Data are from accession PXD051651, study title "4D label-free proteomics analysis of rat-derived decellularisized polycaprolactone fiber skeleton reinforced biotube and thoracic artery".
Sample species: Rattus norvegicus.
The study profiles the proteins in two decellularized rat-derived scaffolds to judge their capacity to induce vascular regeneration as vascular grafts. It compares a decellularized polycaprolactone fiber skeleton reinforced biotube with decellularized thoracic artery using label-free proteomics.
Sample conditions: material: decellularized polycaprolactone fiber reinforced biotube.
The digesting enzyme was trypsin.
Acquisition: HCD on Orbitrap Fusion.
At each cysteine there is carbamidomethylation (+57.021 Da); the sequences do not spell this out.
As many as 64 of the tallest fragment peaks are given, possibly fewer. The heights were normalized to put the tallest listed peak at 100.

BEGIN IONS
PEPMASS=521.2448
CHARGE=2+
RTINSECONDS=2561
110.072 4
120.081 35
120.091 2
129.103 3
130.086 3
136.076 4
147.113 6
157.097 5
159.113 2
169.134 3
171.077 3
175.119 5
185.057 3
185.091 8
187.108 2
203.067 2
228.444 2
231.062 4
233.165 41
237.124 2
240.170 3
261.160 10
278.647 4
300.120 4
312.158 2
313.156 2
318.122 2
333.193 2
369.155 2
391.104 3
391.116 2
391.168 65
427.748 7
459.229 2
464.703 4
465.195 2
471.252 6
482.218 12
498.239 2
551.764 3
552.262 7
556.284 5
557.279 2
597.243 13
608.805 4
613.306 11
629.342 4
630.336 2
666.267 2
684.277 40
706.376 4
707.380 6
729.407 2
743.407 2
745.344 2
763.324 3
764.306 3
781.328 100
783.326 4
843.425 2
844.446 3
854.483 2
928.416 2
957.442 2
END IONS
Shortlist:
* IFPSDFCR (99%)
Calculated monoisotopic mass: 1040.4750 Da
Share of listed intensity explained: 71%
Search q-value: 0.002
Protein match: Lysosome membrane protein 2 (Scarb2, P27615)
Location: 268-275
Observed mass: 1040.475 Da
Peptide ends: one end was not made by the enzyme
Matched peaks:
- 120.081: imm. F
- 157.097: int. PS-CO
- 175.119: y1
- 185.057: int. SD-H2O
- 185.091: int. PS
- 203.067: int. SD
- 233.165: a2
- 261.160: b2
- 300.120: int. PSD
- 318.122: y2-NH3
- 391.168: y6++
- 464.703: y7++
- 465.195: y3-NH3
- 482.218: y3
- 597.243: y4
- 666.267: y5-H2O
- 684.277: y5
- 763.324: y6-H2O
- 764.306: y6-NH3
- 781.328: y6